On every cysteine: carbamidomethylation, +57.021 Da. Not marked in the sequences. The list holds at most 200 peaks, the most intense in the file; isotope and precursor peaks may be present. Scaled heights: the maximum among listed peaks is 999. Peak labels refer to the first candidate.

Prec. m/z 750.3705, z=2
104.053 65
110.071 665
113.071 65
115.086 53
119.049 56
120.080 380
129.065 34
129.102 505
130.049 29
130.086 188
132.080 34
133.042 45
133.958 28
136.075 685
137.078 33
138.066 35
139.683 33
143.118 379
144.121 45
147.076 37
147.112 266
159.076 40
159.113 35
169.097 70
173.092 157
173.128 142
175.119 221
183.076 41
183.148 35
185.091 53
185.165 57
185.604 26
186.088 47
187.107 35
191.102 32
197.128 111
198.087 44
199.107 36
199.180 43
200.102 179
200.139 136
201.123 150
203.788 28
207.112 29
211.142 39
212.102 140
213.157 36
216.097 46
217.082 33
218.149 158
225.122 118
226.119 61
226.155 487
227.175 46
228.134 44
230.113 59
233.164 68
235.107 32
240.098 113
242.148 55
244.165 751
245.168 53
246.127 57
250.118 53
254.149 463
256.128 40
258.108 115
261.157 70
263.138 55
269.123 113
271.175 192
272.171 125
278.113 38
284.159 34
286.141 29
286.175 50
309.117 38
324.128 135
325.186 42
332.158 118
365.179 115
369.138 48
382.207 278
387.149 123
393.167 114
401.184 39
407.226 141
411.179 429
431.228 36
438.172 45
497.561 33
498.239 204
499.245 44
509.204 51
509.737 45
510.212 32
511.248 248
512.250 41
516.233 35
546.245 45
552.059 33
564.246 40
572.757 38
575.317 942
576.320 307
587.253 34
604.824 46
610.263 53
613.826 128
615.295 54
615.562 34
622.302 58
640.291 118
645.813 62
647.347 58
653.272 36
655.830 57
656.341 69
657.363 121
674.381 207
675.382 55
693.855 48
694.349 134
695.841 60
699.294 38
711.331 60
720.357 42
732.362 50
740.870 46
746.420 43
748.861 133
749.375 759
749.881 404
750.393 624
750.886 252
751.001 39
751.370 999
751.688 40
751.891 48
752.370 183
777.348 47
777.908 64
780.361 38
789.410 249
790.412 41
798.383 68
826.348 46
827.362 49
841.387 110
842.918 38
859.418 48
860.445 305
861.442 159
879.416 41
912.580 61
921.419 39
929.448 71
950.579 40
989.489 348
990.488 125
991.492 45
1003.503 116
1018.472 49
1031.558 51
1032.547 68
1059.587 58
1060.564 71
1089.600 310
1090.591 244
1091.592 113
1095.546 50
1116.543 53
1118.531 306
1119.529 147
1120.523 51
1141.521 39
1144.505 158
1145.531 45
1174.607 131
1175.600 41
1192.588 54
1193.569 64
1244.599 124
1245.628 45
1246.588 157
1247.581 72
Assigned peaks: 147.112 y(1), 244.165 y(2), 407.226 y(3), 575.317 y(5), 674.381 y(6), 789.410 y(7), 860.445 y(8), 989.489 y(9), 1118.531 y(10), 382.207 b(3), 511.248 b(4), 640.291 b(5), 711.331 b(6), 826.348 b(7), 130.086 y(1)-17, 226.155 y(2)-18, 657.363 y(6)-17, 365.179 b(3)-17, 129.102 a(1), 286.141 internal ADV, 332.158 internal PAY, 431.228 internal VPAY, 136.075 imm(Y), 137.078 imm(Y) isotope, 245.168 y(2) isotope, 512.250 b(4) isotope, 576.320 y(5) isotope, 675.382 y(6) isotope, 790.412 y(7) isotope, 861.442 y(8) isotope, 990.488 y(9) isotope, 991.492 y(9) 2nd isotope, 1119.529 y(10) isotope, 1120.523 y(10) 2nd isotope
Sequence: [Carbamyl]-LQPEEADVPAYPK, 65% or [Carbamyl]-LPQEEADVPAYPK, 35%
These differ by one swap of neighbours.
Neutral mass: 1498.726 Da

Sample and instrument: Source species: Homo sapiens. Sample conditions: strain: K562; treatment: none (nuclear proteome); extract: nuclear extract, FASP digest; method: label-free, UPS2 spike-in. Digestion enzyme: trypsin. Acquired with HCD fragmentation.